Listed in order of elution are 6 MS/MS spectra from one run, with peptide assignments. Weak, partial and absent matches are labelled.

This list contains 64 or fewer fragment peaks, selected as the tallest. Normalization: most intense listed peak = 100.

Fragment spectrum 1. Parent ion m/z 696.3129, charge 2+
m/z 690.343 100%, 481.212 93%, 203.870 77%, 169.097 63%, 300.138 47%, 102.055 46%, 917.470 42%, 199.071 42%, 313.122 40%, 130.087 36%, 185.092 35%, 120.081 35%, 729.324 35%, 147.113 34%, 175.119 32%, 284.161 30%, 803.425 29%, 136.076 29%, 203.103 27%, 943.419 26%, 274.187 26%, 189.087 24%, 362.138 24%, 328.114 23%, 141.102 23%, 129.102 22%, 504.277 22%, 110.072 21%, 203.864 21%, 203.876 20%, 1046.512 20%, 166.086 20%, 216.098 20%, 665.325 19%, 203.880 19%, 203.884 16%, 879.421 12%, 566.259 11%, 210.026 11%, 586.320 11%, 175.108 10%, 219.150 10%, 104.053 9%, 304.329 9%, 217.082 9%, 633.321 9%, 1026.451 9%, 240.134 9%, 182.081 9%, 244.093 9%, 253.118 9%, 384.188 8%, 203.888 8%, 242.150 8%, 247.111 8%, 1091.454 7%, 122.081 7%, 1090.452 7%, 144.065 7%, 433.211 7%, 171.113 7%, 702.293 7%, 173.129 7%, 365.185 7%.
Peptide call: no reliable match
Measured neutral mass: 1390.611 Da

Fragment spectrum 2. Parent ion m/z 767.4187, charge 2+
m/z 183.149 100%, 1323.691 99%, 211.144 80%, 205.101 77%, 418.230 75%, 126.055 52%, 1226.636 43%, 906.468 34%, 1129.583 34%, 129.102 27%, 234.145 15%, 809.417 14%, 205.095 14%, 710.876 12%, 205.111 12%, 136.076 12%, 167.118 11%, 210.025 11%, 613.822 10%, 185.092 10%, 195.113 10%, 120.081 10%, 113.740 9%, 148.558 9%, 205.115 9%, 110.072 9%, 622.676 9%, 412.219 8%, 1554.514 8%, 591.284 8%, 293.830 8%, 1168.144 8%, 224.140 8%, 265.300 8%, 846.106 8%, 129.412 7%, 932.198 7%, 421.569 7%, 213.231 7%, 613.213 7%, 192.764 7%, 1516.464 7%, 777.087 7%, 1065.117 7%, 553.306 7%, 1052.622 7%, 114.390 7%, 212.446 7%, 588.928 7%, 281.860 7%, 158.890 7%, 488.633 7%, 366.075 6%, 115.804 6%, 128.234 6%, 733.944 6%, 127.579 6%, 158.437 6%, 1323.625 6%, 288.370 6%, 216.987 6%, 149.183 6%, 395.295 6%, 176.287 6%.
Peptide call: LPPPPTSQQGIPSSK - 0.90
Mods: none | Error: +1.9 ppm | Measured neutral mass: 1532.823 Da | Stretches of unproven order: P5-I11, P12-S13, S14-K15
Assignments:
ion	m/z
y2	234.145
y4	418.230
y11	1129.583
y12	1226.636
y12^2+	613.822
y13	1323.691
y14^2+	710.876
b2	211.144
y1-H2O	129.102
a2	183.149
int PP-CO	167.118
int PS	185.092
int PP	195.113

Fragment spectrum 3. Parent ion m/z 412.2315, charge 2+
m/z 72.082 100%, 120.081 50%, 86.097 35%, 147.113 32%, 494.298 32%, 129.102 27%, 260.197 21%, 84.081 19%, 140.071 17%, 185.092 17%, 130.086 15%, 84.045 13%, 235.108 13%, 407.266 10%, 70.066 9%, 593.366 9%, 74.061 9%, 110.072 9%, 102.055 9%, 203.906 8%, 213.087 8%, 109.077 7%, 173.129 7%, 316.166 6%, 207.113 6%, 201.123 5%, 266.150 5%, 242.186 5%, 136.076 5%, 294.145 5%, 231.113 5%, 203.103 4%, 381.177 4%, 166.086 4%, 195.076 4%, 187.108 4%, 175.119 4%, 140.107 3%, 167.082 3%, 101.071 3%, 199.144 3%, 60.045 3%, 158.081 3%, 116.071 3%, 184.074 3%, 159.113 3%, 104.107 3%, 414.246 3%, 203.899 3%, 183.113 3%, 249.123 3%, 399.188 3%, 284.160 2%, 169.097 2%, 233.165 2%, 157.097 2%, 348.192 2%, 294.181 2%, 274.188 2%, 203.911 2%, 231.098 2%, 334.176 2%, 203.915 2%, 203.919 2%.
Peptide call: ETVSFLK - 0.90
Mods: none | Error: -0.3 ppm | Measured neutral mass: 822.448 Da | Stretches of unproven order: E1-T2
Assignments:
ion	m/z
y1	147.113
y2	260.197
y3	407.266
y4	494.298
y5	593.366
b2	231.098
y1-H2O	129.102
y1-NH3	130.086
y2-H2O	242.186
b2-H2O	213.087
b4-H2O	399.188
a1	102.055
a2	203.103
int VS-CO	159.113
int VS-H2O	169.097
int TV-CO	173.129
int TV-H2O	183.113
int VS	187.108
int TV	201.123
int SF-CO	207.113
int SF	235.108
int VSF-H2O	316.166
int VSF	334.176
int SFL	348.192
imm S	60.045
imm V	72.082
imm T	74.061
imm E-H2O	84.045
imm K-NH3	84.081
imm L/I	86.097
imm F	120.081

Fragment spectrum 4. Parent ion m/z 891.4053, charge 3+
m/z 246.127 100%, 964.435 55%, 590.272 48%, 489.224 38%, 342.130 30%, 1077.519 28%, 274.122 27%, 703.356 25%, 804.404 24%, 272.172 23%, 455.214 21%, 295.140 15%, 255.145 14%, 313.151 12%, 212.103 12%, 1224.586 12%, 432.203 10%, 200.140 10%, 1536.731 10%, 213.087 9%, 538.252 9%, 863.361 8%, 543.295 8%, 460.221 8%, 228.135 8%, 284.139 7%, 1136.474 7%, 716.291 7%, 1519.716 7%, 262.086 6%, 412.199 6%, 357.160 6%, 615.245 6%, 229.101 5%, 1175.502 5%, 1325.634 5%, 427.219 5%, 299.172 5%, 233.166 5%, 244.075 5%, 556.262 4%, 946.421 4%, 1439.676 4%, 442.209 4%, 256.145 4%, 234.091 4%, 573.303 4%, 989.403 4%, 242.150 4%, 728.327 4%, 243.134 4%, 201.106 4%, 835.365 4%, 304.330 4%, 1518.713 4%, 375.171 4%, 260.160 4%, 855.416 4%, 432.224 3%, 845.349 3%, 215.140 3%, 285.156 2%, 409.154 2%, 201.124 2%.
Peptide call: none found
Measured neutral mass: 2671.194 Da

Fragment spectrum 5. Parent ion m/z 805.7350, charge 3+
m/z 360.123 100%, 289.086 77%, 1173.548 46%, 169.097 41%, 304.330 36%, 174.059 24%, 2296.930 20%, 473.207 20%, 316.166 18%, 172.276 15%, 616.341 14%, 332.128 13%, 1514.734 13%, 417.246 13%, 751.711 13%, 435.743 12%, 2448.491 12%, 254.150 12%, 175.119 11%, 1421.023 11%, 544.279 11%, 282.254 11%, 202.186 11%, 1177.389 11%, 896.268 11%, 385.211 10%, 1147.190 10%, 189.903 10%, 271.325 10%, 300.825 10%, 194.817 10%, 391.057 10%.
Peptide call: [+42.0106]-MDAILPAFIDIGEQDQAQEIR - 0.90
Mods: acetylation on the N-terminus | Error: +1.8 ppm | Measured neutral mass: 2414.183 Da | Stretches of unproven order: L5-F8, I9-I11, G12-Q16, A17-Q18, E19-I20
Assignments:
ion	m/z
y1	175.119
y3	417.246
y5	616.341
y10	1173.548
y13	1514.734
b1	174.059
b2	289.086
b3	360.123
b4	473.207
a3	332.128
int PA	169.097
int PAF	316.166
int PAFID	544.279

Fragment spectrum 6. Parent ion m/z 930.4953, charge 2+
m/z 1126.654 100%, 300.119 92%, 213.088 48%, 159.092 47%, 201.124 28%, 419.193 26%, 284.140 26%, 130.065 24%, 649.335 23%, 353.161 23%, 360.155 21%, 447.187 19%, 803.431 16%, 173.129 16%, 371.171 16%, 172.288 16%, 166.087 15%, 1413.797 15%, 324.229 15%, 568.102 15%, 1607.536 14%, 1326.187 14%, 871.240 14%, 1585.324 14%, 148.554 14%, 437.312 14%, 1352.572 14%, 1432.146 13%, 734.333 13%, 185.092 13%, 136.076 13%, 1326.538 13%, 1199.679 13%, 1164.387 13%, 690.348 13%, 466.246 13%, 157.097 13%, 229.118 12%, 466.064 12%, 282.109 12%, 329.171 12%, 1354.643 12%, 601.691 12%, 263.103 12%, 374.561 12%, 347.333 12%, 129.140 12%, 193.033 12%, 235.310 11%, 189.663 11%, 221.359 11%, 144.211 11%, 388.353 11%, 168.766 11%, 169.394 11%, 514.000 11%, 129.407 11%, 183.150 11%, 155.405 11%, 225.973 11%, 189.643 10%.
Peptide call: SPDFSSLPLIIEDWIK - 0.90
Mods: none | Error: +2.4 ppm | Measured neutral mass: 1858.976 Da | Stretches of unproven order: S1-P2, S5-L7, P8-I10, E12-K16
Assignments:
ion	m/z
y5	690.348
y6	803.431
y9	1126.654
y12	1413.797
b2	185.092
b3	300.119
b4	447.187
b7	734.333
b3-H2O	282.109
a2	157.097
a4	419.193
int LPL	324.229
int PDF	360.155
int LPLI	437.312
imm W	159.092

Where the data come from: Digestion: trypsin. Which instrument? Q Exactive.